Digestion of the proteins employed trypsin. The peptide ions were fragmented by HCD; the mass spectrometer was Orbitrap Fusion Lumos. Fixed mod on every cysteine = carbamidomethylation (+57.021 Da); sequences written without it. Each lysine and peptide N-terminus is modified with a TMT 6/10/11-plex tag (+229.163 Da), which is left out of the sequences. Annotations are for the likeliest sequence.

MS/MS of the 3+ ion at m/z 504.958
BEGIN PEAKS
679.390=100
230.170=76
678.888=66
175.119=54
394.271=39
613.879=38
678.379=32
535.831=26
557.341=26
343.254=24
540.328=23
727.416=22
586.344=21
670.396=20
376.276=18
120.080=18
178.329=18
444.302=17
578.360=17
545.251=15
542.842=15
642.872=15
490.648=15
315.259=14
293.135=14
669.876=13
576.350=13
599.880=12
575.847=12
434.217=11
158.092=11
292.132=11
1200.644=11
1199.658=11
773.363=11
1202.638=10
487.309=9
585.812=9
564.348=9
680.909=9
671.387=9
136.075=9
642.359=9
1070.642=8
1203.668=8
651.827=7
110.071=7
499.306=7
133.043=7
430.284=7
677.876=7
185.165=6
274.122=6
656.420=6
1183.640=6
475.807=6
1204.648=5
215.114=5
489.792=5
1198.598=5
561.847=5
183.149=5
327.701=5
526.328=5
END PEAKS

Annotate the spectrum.
y1 = 175.119, y4 = 434.217, y8(2+) = 585.812, b1 = 343.254, b2 = 430.284, b4(2+) = 475.807, b5(2+) = 540.328, b6(2+) = 575.847, b8(2+) = 669.876, y1-NH3 = 158.092, y2-NH3 = 215.114, y5-H2O = 545.251, a1 = 315.259, Imm-Y = 136.075, tag ion = 230.170, b6(2+) isotope = 576.350

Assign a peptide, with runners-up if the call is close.
LSYKEAMGR
Match confidence: 99%

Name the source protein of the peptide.
Envoplakin (EVPL, Q92817), residues 1991 to 1999.